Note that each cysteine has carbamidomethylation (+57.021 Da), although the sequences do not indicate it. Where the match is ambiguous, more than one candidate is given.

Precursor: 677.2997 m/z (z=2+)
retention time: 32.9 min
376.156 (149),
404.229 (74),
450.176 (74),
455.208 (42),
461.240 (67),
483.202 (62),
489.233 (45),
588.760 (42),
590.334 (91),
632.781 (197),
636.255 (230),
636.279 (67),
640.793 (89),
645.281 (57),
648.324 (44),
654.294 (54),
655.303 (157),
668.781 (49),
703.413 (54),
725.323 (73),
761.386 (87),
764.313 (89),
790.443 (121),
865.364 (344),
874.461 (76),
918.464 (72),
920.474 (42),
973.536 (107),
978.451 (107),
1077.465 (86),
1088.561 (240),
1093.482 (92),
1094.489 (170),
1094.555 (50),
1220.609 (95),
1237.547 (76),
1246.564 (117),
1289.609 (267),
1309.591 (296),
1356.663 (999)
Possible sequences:
1. LM[+15.9949]DLTQWCDR [high]
Modifications: oxidation on M2 | Precursor mass error: -0.3 ppm | From protein: Glycosyltransferase (CCNA_01065, A0A0H3C5G2) | Residues: 58-67 | Protein's organism: Caulobacter vibrioides | Precursor neutral mass: 1352.585 Da | Order not fixed by the main ion series: L1-M2, C8-R10
Fragment annotation:
376.156 (149) b3,
404.229 (74) ?,
450.176 (74) y3,
455.208 (42) ?,
461.240 (67) a4,
483.202 (62) ?,
489.233 (45) b4,
588.760 (42) ?,
590.334 (91) ?,
632.781 (197) ?,
636.255 (230) y4,
636.279 (67) ?,
640.793 (89) ?,
645.281 (57) ?,
648.324 (44) ?,
654.294 (54) ?,
655.303 (157) ?,
668.781 (49) parent-NH3++,
703.413 (54) ?,
725.323 (73) ?,
761.386 (87) ?,
764.313 (89) y5,
790.443 (121) ?,
865.364 (344) y6,
874.461 (76) ?,
918.464 (72) ?,
920.474 (42) ?,
973.536 (107) ?,
978.451 (107) y7,
1077.465 (86) ?,
1088.561 (240) ?,
1093.482 (92) y8,
1094.489 (170) ?,
1094.555 (50) ?,
1220.609 (95) ?,
1237.547 (76) ?,
1246.564 (117) ?,
1289.609 (267) ?,
1309.591 (296) ?,
1356.663 (999) ?

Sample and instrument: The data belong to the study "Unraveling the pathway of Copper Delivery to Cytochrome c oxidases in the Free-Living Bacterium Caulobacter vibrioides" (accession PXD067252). Derived from Caulobacter vibrioides NA1000. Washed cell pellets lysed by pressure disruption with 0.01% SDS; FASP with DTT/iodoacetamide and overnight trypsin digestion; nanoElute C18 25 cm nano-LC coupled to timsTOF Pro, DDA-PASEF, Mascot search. The proteins underwent trypsin digestion. For these measurements the instrument was timsTOF Pro.